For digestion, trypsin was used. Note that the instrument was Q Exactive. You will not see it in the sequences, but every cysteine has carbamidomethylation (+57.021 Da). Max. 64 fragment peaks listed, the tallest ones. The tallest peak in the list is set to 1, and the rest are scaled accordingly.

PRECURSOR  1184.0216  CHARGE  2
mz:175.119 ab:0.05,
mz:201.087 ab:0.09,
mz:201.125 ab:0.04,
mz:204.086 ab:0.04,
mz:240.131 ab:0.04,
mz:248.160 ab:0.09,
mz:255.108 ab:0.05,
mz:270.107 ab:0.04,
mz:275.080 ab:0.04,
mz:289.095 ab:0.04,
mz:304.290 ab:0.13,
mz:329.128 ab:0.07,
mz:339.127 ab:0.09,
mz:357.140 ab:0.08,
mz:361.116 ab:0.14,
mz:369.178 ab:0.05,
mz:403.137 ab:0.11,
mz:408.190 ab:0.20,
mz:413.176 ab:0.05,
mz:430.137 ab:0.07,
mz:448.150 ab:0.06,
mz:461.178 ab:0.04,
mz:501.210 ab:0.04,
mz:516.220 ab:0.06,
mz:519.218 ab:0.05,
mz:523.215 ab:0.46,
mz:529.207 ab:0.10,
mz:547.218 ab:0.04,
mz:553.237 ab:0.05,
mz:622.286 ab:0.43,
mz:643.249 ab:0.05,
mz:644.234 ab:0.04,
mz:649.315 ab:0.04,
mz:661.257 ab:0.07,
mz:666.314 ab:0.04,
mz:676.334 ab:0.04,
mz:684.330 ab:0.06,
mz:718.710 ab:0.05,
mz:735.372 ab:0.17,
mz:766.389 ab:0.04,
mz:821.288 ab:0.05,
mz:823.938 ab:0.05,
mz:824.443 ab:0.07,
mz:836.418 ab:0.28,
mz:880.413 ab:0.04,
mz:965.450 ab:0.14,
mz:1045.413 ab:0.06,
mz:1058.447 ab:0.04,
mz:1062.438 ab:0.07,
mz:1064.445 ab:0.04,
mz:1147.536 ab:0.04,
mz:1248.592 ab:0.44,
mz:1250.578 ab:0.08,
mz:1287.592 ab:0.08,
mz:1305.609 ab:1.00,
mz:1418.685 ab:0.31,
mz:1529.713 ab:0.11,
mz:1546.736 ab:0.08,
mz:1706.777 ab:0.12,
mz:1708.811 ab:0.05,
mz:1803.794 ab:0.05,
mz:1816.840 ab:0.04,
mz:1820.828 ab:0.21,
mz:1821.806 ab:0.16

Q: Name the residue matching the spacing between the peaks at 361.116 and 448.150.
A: Gap of 87.034 observed, consistent with residue mass 87.032 for serine (S).

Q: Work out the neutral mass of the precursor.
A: 2366.029 Da [(m/z − 1.00728) × 2].

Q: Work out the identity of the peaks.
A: 248.160 y2 +TK | 408.190 y3 +C | 523.215 y4 +D | 622.286 y5 +V | 735.372 y6 +I | 836.418 y7 +T | 965.450 y8 +E | 1248.592 y10 +PW | 1305.609 y11 +G | 1418.685 y12 +L | 1546.736 y13 +Q | 1706.777 y14 +C | 1820.828 y15 +N | 201.087 b2 +AE | 361.116 b3 +C | 448.150 b4 +S | 547.218 b5 +V | 661.257 b6 +N | 821.288 b7 +C | 1062.438 b9 +QL | 1287.592 y11-18 | 1529.713 y13-17 | 1803.794 y15-17 | 430.137 b4-18 | 529.207 b5-18 | 643.249 b6-18 | 644.234 b6-17 | 1045.413 b9-17 | 519.218 a5 | 275.080 int(NC) | 289.095 int(CQ) | 403.137 int(NCQ) | 461.178 int(CSVN) | 516.220 int(NCQL)

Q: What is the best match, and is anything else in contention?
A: AECSVNCQLGPWETIVDCTK (prob. 99%)